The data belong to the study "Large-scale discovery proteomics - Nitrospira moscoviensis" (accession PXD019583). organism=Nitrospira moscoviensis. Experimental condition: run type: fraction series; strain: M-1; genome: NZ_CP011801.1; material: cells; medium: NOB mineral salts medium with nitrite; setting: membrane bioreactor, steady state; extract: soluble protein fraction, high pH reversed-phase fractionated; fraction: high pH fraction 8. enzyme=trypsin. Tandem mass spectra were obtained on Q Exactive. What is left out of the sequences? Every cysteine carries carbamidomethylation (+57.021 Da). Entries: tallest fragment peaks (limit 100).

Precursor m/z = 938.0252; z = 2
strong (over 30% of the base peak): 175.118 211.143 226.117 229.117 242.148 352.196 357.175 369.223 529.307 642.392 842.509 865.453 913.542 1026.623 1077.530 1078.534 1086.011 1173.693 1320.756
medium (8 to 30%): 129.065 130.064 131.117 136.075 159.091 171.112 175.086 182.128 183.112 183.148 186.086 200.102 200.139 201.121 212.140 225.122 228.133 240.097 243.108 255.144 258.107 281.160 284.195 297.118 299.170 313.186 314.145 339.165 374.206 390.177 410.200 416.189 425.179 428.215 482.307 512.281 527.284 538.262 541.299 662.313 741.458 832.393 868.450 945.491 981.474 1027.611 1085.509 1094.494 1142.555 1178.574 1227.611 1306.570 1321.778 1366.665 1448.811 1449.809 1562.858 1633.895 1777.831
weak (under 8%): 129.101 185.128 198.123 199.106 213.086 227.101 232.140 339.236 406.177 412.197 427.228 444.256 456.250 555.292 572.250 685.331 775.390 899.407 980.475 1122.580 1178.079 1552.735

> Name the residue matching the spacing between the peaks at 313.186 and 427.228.
gap=114.042; residue=asparagine (N); residue mass=114.043

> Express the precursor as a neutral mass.
The expression (m/z − 1.00728) × 2 evaluates to 1874.036 Da.

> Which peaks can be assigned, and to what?
529.307 (y5), 913.542 (y9), 1173.693 (y11), 1026.623 (y10), 1320.756 (y12), 242.148 (b2), 175.118 (y1), 642.392 (y6), 842.509 (y8), 314.145 (internal QAN), 512.281 (y5-NH3), 410.200 (b4-NH3), 1633.895 (y15), 313.186 (b3), 225.122 (b2-NH3), 741.458 (y7), 1562.858 (y14), 390.177 (internal NQF), 538.262 (b5-NH3), 1449.809 (y13 13C), 1448.811 (y13), 832.393 (b7-NH3), 427.228 (b4), 685.331 (b6-NH3), 232.140 (y2), 555.292 (b5)

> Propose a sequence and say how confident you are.
1) LQANQFFIATVLPLSGR (near certain)

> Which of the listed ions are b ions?
b2, b3, b4 and b5.

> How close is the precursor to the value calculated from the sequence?
Taking 938.0280 as the calculated m/z, the error equals -3.0 ppm.